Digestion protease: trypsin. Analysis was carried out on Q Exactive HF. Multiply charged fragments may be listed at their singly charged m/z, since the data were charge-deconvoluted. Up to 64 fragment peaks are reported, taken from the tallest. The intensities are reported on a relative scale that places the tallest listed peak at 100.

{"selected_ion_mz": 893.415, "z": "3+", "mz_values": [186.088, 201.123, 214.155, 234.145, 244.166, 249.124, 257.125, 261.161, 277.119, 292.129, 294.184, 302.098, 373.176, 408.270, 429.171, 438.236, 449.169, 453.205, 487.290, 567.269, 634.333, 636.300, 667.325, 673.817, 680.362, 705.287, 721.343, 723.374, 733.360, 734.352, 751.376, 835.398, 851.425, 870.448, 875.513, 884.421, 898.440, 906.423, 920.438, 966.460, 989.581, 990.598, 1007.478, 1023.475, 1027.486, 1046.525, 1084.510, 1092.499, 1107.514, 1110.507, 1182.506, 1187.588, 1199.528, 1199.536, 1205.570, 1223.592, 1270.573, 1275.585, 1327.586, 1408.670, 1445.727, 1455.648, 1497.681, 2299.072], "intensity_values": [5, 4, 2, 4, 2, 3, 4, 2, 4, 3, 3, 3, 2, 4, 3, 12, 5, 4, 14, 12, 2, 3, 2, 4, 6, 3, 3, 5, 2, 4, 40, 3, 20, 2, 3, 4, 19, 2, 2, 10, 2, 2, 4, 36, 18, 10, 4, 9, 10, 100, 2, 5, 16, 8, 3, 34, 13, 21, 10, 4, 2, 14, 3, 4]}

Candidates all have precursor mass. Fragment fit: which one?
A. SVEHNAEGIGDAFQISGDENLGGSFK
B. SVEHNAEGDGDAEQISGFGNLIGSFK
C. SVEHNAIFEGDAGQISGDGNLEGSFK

Choice C (SVEHNAIFEGDAGQISGDGNLEGSFK). Totals of matched b and y ions: 11 for A, 4 for B and 19 for C.

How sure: high
Interpreted peaks:
186.088 → internal NA
201.123 → internal IS
249.124 → internal FE-CO
257.125 → internal AGQ
261.161 → internal IF
277.119 → internal FE
292.129 → internal GSF
294.184 → y2
302.098 → internal EGD
438.236 → y4
449.169 → internal FEGD
453.205 → b4
567.269 → y5
667.325 → y13-H2O(2+)
680.362 → y6
723.374 → a7
733.360 → b7-H2O
734.352 → b7-NH3
751.376 → b7
851.425 → y8
870.448 → a8
898.440 → b8
966.460 → y9
1023.475 → y10
1027.486 → b9
1084.510 → b10
1092.499 → y11-H2O
1110.507 → y11
1182.506 → b11-NH3
1199.536 → b11
1205.570 → y12-H2O
1223.592 → y12
1270.573 → b12
1327.586 → b13
1408.670 → y14
1455.648 → b14